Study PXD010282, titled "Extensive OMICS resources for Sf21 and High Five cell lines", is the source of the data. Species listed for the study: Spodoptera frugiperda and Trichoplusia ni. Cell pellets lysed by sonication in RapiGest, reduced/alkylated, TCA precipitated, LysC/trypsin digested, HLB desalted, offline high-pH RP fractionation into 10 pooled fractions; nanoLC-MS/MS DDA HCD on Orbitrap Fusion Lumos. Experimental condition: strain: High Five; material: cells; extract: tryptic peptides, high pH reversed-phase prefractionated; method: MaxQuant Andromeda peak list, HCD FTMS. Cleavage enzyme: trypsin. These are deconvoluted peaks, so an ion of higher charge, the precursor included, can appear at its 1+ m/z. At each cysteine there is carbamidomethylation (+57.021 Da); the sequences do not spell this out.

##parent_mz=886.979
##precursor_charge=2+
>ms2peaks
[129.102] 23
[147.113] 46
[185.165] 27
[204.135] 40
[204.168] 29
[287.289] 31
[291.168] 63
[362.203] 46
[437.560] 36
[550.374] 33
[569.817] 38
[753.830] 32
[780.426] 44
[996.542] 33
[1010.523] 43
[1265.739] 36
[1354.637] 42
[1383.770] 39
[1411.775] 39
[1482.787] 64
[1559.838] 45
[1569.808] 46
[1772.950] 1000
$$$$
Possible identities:
1) DVAAALRDLAAATTAASGK - 0.90
PTMs: none
Formula: C74H129N23O27
Monoisotopic mass: 1771.9428 Da
Matched intensity: 77%
Protein: Talin-1 isoform X1 (LOC113499982, A0A7E5W6Y1)
Observed mass: 1771.943 Da
Order not shown by the fragments: D1-A10, T13-A15
Identified fragments: 1772.950 prec | 1482.787 b16 | 291.168 y3 | 147.113 y1 | 1569.808 b17 | 362.203 y4 | 204.135 y2 | 1411.775 b15 | 569.817 b12²⁺ | 996.542 b10 | 129.102 y1-H2O